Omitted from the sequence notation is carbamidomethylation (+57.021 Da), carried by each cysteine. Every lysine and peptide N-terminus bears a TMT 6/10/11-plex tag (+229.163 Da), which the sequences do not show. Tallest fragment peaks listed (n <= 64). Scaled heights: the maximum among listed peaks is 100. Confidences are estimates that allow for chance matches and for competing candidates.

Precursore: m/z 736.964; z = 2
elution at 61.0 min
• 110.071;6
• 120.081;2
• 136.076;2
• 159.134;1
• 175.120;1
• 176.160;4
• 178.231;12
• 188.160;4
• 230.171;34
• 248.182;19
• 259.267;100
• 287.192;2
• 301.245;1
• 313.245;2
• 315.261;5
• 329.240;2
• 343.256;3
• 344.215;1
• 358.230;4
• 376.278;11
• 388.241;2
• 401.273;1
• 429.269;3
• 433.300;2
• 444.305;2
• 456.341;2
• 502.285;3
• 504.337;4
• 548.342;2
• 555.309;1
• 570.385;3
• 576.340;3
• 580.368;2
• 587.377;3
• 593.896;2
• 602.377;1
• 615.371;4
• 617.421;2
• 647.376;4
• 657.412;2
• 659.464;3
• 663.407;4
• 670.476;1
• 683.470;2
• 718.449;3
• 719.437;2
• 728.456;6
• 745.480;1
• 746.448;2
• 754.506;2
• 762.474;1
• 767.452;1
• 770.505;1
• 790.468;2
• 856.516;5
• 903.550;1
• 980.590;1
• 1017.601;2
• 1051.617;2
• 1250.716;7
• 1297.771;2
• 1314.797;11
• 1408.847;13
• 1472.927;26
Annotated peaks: 376.278 y1 +K | 504.337 y2 +Q | 617.421 y3 +L | 745.480 y4 +Q | 287.192 b1 +G | 388.241 b2 +T | 502.285 b3 +N | 615.371 b4 +I | 728.456 b5 +L | 856.516 b6 +Q | 587.377 a4 | 1472.927 precursor | 230.171 cleaved tag
Candidate: GTNILQLQK (confidence 90%)
Mods: only the fixed ones
Theoretical neutral mass: 1471.9128 Da
Intensity explained: 28%
Protein: N-acetylmuramoyl-L-alanine amidase CwlH (cwlH, P54450)
Location: 184-192
Measured neutral mass: 1471.913 Da
Order not fixed by the main ion series: none
Likely co-fragmented peptide: QAFAVM(+15.99)GFK [z=2] - 429.269 b2 | 576.340 b3 | 580.368 y3 | 647.376 b4 | 746.448 b5

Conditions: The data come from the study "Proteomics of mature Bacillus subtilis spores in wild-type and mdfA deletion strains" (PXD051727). Organism of origin: Bacillus subtilis PY79. Sample conditions: strain: PY79; material: mature spores; extract: high pH reversed-phase peptide fraction; fraction: 7. Protease used: trypsin. Source instrument: Orbitrap Fusion.